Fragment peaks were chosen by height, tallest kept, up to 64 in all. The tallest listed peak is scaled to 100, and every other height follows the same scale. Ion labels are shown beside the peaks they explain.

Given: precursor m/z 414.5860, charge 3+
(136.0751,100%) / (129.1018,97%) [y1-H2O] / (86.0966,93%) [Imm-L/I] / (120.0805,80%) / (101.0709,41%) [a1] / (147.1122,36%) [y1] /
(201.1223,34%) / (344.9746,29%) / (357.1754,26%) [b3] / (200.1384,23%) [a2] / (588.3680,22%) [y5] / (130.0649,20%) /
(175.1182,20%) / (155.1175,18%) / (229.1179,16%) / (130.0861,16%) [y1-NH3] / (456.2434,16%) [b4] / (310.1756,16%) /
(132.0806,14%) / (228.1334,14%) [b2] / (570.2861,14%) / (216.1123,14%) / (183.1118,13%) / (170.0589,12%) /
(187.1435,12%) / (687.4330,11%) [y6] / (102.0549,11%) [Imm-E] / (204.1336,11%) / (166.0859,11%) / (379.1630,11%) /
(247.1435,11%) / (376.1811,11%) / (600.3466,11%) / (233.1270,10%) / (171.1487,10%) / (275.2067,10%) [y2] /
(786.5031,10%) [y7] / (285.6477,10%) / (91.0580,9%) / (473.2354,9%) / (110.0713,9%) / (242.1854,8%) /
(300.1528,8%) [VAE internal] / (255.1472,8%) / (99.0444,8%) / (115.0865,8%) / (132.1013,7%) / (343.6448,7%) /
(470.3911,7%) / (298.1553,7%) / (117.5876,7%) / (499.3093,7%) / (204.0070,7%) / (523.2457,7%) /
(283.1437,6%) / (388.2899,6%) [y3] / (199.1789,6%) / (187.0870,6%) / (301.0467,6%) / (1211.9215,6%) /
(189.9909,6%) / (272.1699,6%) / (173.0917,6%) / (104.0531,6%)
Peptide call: [+57.0215]-AVEVVVAELKK
Assignment confidence: 70%
Lower-ranked matches: none
Precursor neutral mass: 1240.736 Da

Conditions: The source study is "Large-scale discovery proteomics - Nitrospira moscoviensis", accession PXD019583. The sample comes from Nitrospira moscoviensis. Experimental condition: run type: fraction series; strain: M-1; genome: NZ_CP011801.1; material: cells; medium: NOB mineral salts medium with nitrite; setting: membrane bioreactor, steady state; extract: soluble protein fraction, high pH reversed-phase fractionated; fraction: high pH fraction 3. Enzyme: trypsin. Recorded on Q Exactive.